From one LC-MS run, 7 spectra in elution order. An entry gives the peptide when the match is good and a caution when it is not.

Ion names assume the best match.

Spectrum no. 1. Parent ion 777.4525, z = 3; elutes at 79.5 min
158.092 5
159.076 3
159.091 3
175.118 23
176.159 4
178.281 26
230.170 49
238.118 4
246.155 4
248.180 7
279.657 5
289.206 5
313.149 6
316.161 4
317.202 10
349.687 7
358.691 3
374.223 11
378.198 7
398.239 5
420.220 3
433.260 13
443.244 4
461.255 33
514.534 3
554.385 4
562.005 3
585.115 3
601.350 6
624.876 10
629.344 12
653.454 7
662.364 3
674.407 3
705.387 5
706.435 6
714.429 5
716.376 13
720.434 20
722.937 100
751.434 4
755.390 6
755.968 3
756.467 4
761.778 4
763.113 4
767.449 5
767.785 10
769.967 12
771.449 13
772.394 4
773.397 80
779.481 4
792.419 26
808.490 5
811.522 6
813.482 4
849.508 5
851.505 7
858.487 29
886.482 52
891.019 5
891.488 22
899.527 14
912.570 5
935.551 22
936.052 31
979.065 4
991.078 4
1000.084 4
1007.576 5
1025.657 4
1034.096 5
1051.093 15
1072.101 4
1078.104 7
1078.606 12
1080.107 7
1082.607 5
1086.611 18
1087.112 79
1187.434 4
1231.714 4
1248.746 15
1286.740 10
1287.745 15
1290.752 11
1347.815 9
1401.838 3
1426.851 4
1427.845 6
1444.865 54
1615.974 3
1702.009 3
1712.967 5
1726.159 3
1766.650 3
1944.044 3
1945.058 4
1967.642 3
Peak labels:
175.118 y(1)
246.155 y(2)
420.220 y(4)
705.387 y(7)
792.419 y(8)
891.488 y(9)
1248.746 y(10)
624.876 y(10)^2+
1347.815 y(11)
674.407 y(11)^2+
1444.865 y(12)
722.937 y(12)^2+
779.481 y(13)^2+
1702.009 y(15)
851.505 y(15)^2+
935.551 y(17)^2+
979.065 y(18)^2+
1007.576 y(19)^2+
317.202 b(1)
374.223 b(2)
461.255 b(3)
629.344 b(5)
716.376 b(6)
773.397 b(7)
886.482 b(8)
1082.607 b(10)
720.434 b(11)^2+
769.967 b(12)^2+
813.482 b(13)^2+
899.527 b(15)^2+
158.092 y(1)-NH3
316.161 y(3)-NH3
1231.714 y(10)-NH3
1426.851 y(12)-H2O
1427.845 y(12)-NH3
714.429 y(12)-NH3^2+
443.244 b(3)-H2O
755.390 b(7)-H2O
891.019 b(15)-NH3^2+
991.078 b(17)-NH3^2+
1034.096 b(18)-H2O^2+
289.206 a(1)
433.260 a(3)
601.350 a(5)
858.487 a(8)
771.449 precursor-H2O^3+
159.076 internal-AS
313.149 internal-GSPA
554.385 internal-PVK[+229.1629]
653.454 internal-PVK[+229.1629]V
811.522 internal-PVK[+229.1629]VSA
230.170 intact tag
936.052 y(17)^2+ 13C
Best candidate: [+229.1629]-SGSPASGIPVK[+229.1629]VSATLSSAR
Match confidence: 99%
Modified residues: a TMT 6/10/11-plex tag on the N-terminus and a TMT 6/10/11-plex tag on K11
Chemical formula: C95[13C]8H178N26[15N]2O32
Precursor error: -0.6 ppm
Cleavages seen: 16 of 19
Termini: one end was not made by the enzyme

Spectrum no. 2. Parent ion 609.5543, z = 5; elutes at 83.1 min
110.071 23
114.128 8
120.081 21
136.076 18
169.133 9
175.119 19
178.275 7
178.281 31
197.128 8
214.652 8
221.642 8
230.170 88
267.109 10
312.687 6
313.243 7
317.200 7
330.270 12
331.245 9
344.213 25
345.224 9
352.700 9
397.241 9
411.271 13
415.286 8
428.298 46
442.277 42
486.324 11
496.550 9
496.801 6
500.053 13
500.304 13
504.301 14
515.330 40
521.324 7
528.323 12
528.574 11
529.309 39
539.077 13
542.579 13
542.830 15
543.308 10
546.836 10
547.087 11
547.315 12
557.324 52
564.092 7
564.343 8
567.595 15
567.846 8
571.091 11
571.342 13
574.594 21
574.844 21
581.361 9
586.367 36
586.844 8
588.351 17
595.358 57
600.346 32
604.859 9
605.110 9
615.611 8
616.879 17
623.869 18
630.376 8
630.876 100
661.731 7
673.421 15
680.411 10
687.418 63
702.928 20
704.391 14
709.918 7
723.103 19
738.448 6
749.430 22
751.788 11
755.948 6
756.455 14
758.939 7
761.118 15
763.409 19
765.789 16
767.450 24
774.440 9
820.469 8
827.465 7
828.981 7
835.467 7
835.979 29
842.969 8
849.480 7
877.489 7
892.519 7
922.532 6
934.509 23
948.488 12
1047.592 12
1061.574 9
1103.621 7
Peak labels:
175.119 y(1)
345.224 y(3)
442.277 y(4)
221.642 y(4)^2+
529.309 y(5)
600.346 y(6)
763.409 y(7)
948.488 y(9)
1061.574 y(10)
709.918 y(11)^2+
774.440 y(12)^2+
842.969 y(13)^2+
344.213 b(1)
557.324 b(3)
704.391 b(4)
595.358 b(6)^2+
630.876 b(7)^2+
680.411 b(8)^2+
661.731 b(11)^3+
761.118 b(14)^3+
586.844 b(6)-NH3^2+
415.286 a(2)
110.071 imm. H
120.081 imm. F
136.076 imm. Y
230.170 intact tag
Best candidate: [+229.1629]-NVNFQK[+229.1629]AVHEK[+229.1629]LGQYASPVAR
Match confidence: 75%

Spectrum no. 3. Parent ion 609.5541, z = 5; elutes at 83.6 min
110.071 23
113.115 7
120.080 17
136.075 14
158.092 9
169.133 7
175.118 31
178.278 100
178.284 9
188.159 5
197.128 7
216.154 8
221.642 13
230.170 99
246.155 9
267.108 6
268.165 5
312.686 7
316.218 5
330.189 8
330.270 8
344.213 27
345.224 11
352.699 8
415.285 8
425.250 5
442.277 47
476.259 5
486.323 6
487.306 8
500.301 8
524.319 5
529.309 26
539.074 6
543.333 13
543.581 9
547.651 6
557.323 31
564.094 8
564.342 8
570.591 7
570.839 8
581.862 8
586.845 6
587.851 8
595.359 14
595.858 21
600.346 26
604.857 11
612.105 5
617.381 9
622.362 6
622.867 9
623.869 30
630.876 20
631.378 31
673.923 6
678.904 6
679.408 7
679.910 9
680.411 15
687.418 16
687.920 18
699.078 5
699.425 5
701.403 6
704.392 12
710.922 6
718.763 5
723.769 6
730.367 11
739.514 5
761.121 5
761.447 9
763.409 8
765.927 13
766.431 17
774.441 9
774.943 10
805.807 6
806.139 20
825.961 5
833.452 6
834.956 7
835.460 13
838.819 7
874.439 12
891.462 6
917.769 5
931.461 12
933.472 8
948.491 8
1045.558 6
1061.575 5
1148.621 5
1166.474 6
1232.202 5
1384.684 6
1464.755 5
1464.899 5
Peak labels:
175.118 y(1)
246.155 y(2)
345.224 y(3)
442.277 y(4)
221.642 y(4)^2+
529.309 y(5)
600.346 y(6)
763.409 y(7)
891.462 y(8)
948.491 y(9)
1061.575 y(10)
774.441 y(12)^2+
344.213 b(1)
557.323 b(3)
704.392 b(4)
595.359 b(6)^2+
623.869 b(7)^2+
680.411 b(8)^2+
699.425 b(12)^3+
761.121 b(14)^3+
158.092 y(1)-NH3
425.250 y(4)-NH3
874.439 y(8)-NH3
931.461 y(9)-NH3
701.403 y(11)-NH3^2+
765.927 y(12)-NH3^2+
586.845 b(6)-NH3^2+
316.218 a(1)
415.285 a(2)
268.165 internal-PVA
110.071 imm. H
120.080 imm. F
136.075 imm. Y
230.170 intact tag
766.431 y(12)-NH3^2+ 13C
774.943 y(12)^2+ 13C
Best candidate: [+229.1629]-NVNFQK[+229.1629]GIHEK[+229.1629]LGQYASPVAR
Match confidence: 75%

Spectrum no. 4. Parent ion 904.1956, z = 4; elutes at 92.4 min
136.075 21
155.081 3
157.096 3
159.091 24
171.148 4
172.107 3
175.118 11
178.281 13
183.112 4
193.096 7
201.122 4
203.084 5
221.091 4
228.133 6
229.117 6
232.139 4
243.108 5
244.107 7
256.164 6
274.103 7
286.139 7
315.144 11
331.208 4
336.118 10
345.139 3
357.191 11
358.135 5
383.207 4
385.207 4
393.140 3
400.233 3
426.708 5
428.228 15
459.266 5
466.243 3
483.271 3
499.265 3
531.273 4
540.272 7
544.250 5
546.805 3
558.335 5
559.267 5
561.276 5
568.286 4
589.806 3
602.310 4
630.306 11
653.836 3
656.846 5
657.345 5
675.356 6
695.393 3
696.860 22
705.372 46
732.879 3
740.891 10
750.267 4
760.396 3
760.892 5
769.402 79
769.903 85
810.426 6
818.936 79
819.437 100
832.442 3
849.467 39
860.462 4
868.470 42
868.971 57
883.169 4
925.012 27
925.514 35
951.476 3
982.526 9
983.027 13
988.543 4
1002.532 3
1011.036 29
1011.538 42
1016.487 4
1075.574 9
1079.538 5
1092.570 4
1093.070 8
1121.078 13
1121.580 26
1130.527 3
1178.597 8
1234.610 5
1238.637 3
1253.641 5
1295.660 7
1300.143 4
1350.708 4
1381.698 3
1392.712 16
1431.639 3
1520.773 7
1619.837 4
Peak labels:
175.118 y(1)
232.139 y(2)
331.208 y(3)
459.266 y(4)
558.335 y(5)
695.393 y(6)
849.467 y(8)
546.805 y(10)^2+
656.846 y(12)^2+
705.372 y(13)^2+
740.891 y(14)^2+
769.402 y(15)^2+
818.936 y(16)^2+
868.470 y(17)^2+
925.012 y(18)^2+
982.526 y(19)^2+
1011.036 y(20)^2+
1092.570 y(21)^2+
1121.078 y(22)^2+
1178.597 y(23)^2+
357.191 b(3)
428.228 b(4)
559.267 b(5)
630.306 b(6)
1016.487 b(10)
1130.527 b(11)
832.442 y(8)-NH3
988.543 y(9)-NH3
1075.574 y(10)-NH3
1238.637 y(11)-NH3
1295.660 y(12)-NH3
1392.712 y(13)-NH3
696.860 y(13)-NH3^2+
1520.773 y(15)-NH3
760.396 y(15)-H2O^2+
760.892 y(15)-NH3^2+
1619.837 y(16)-NH3
810.426 y(16)-NH3^2+
1002.532 y(20)-NH3^2+
400.233 a(4)
531.273 a(5)
602.310 a(6)
155.081 internal-PG
157.096 internal-VG
193.096 internal-GY-CO
201.122 internal-DL-CO
203.084 internal-AM
221.091 internal-GY
228.133 internal-LN
229.117 internal-DL
243.108 internal-NQ
244.107 internal-GW
256.164 internal-VVG
274.103 internal-SAD
286.139 internal-GDL
315.144 internal-GWA
336.118 internal-DGY
345.139 internal-ASAD
358.135 internal-NQD
385.207 internal-GDLV
393.140 internal-DGYG
561.276 internal-PGYSR
136.075 imm. Y
159.091 imm. W
657.345 y(12)^2+ 13C
769.903 y(15)^2+ 13C
819.437 y(16)^2+ 13C
868.971 y(17)^2+ 13C
925.514 y(18)^2+ 13C
983.027 y(19)^2+ 13C
1011.538 y(20)^2+ 13C
1093.070 y(21)^2+ 13C
1121.580 y(22)^2+ 13C
Best candidate: LGWAMASADLNQDGYGDLVVGAPGYSRPGHVQVGR
Match confidence: 99%
Modified residues: none
Chemical formula: C158H241N47O49S
Precursor error: +0.0 ppm
Cleavages seen: 26 of 34
Source protein: Phosphatidylinositol-glycan-specific phospholipase D (GPLD1, A0A8P0PCS1)
Residues: 383-417

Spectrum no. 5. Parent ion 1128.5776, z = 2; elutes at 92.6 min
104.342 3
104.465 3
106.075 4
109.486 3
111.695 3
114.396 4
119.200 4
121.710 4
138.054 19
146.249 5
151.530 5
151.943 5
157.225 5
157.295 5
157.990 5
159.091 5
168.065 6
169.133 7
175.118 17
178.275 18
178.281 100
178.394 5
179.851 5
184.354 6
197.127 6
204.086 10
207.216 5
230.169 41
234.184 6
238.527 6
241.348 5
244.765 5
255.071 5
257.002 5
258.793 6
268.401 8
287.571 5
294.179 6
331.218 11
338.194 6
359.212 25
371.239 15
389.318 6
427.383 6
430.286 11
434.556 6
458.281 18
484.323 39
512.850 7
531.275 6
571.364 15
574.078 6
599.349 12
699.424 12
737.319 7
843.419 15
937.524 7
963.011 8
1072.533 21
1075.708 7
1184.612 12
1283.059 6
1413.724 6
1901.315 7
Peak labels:
175.118 y(1)
371.239 y(3)
484.323 y(4)
599.349 y(5)
843.419 y(7)
1184.612 y(10)
359.212 b(1)
458.281 b(2)
571.364 b(3)
699.424 b(4)
1072.533 b(7)
1413.724 b(10)
331.218 a(1)
430.286 a(2)
230.169 intact tag
Best candidate: [+229.1629]-EVLQEEDLIDEDDIPVR
Match confidence: 99%
Modified residues: a TMT 6/10/11-plex tag on the N-terminus
Chemical formula: C94[13C]4H159N22[15N]O37
Precursor error: +1.5 ppm
Cleavages seen: 10 of 16
Termini: one end was not made by the enzyme

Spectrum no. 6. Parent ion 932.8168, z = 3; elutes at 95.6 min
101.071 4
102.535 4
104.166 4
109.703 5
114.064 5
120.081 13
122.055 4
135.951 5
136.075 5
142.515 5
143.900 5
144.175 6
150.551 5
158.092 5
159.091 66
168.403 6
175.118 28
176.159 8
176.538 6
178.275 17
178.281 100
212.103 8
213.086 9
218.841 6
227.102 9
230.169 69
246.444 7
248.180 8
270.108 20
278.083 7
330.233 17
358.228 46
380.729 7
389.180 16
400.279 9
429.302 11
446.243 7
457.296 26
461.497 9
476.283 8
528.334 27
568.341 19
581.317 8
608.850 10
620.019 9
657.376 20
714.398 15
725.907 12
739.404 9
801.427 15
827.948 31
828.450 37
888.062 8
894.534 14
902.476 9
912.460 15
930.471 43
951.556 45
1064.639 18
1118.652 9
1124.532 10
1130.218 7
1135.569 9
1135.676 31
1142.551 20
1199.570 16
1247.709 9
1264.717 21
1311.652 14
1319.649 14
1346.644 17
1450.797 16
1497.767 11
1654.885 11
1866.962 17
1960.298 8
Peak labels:
175.118 y(1)
894.534 y(6)
951.556 y(7)
476.283 y(7)^2+
1064.639 y(8)
1135.676 y(9)
568.341 y(9)^2+
1264.717 y(10)
1450.797 y(11)
725.907 y(11)^2+
1654.885 y(13)
827.948 y(13)^2+
1866.962 y(15)
358.228 b(1)
457.296 b(2)
528.334 b(3)
657.376 b(4)
714.398 b(5)
801.427 b(6)
930.471 b(7)
1142.551 b(9)
1199.570 b(10)
1346.644 b(11)
1311.652 b(21)^2+
158.092 y(1)-NH3
1118.652 y(9)-NH3
912.460 b(7)-H2O
1124.532 b(9)-H2O
330.233 a(1)
429.302 a(2)
902.476 a(7)
213.086 internal-PD
227.102 internal-EP
270.108 internal-PDG
101.071 imm. Q
120.081 imm. F
136.075 imm. Y
159.091 imm. W
230.169 intact tag
828.450 y(13)^2+ 13C
Best candidate: [+229.1629]-QVAEGSEPDGFWEALGGK[+229.1629]AAYR
Match confidence: 99%
Modified residues: a TMT 6/10/11-plex tag on the N-terminus and a TMT 6/10/11-plex tag on K18
Chemical formula: C120[13C]8H192N30[15N]2O38
Precursor error: +0.0 ppm
Cleavages seen: 16 of 21
Source protein: Gelsolin (GSN, A0A8I3P0N3)
Residues: 720-741
Termini: one end was not made by the enzyme

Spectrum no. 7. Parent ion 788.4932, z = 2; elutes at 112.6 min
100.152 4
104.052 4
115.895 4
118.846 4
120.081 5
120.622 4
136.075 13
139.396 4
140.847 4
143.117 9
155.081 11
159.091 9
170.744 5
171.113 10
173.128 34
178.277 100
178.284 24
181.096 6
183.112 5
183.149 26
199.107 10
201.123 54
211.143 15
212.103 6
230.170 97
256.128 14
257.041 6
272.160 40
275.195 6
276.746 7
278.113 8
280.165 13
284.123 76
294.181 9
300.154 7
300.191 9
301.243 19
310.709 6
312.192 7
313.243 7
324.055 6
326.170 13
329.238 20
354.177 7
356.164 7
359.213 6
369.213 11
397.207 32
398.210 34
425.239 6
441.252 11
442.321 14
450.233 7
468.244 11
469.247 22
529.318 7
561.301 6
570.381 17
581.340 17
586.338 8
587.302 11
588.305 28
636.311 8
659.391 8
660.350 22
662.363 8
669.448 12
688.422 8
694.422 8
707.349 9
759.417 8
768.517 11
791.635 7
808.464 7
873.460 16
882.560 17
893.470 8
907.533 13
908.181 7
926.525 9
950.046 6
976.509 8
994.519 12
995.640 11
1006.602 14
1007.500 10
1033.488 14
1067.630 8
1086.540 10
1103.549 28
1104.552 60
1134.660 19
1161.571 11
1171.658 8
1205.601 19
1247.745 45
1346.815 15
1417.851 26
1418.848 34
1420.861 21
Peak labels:
581.340 y(5)
694.422 y(6)
808.464 y(7)
907.533 y(8)
1006.602 y(9)
1134.660 y(10)
1247.745 y(11)
329.238 b(1)
442.321 b(2)
570.381 b(3)
669.448 b(4)
768.517 b(5)
882.560 b(6)
995.640 b(7)
354.177 y(3)-NH3
301.243 a(1)
230.170 intact tag
Best candidate: [+229.1629]-VLQVVNLPIVD[-18.0106]R
Match confidence: 85%
Modified residues: a TMT 6/10/11-plex tag on the N-terminus and dehydration on D11
Chemical formula: C70[13C]4H127N18[15N]O18
Precursor error: +0.5 ppm
Cleavages seen: 7 of 11
Source protein: Prothrombin (F2, A0A8C0SEK6)
Residues: 536-547

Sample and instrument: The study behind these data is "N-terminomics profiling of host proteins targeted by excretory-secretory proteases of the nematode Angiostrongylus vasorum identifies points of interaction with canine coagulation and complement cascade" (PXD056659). Species in the dataset: Canis lupus familiaris and Angiostrongylus vasorum. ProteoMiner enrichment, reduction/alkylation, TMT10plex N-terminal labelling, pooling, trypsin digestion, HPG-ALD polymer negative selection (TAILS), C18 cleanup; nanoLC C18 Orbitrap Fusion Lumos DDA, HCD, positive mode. enzyme=trypsin. MS/MS on Orbitrap Fusion Lumos, fragmentation by HCD.